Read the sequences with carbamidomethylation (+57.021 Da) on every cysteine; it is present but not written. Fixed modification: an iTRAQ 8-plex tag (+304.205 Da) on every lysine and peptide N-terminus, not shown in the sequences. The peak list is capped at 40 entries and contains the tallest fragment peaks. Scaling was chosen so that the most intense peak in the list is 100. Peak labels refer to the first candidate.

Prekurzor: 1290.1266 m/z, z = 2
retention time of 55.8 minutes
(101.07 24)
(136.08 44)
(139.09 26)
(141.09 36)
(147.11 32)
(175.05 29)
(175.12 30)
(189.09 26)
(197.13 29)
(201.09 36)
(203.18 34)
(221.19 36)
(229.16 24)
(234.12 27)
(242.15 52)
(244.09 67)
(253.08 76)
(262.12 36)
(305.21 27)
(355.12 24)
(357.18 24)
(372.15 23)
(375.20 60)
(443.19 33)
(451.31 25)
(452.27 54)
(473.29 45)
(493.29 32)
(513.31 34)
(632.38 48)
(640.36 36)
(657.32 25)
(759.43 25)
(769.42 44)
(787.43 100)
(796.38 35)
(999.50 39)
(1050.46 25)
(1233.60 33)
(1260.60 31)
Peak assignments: 452.27 b1; 640.36 b3; 787.43 b4; 999.50 b6; 1233.60 b8; 201.09 y2-NH3; 443.19 y4-H2O; 769.42 b4-H2O; 759.43 a4; 357.18 int LQD; 372.15 int QDQ; 101.07 immonium Q
Best match: FTSFPDSFTQEEITALQDQA
Reliability: fairly high
Other candidates: none close
PTMs: only the fixed ones
Theoretical neutral mass: 2578.2382 Da
Backbone bonds with an ion: 5 of 19
Protein: DUF885 domain-containing protein (C7M84_006195, A0A423TFI1)
Position in protein: 245-264
Protein's organism: Penaeus vannamei

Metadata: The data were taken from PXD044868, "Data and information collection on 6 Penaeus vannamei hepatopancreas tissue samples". Source organism: Penaeus vannamei. Experimental condition: material: hepatopancreas; treatment: white spot syndrome virus infection; time: 12 h post infection. Proteolysis: trypsin. Spectrometer: Q Exactive HF.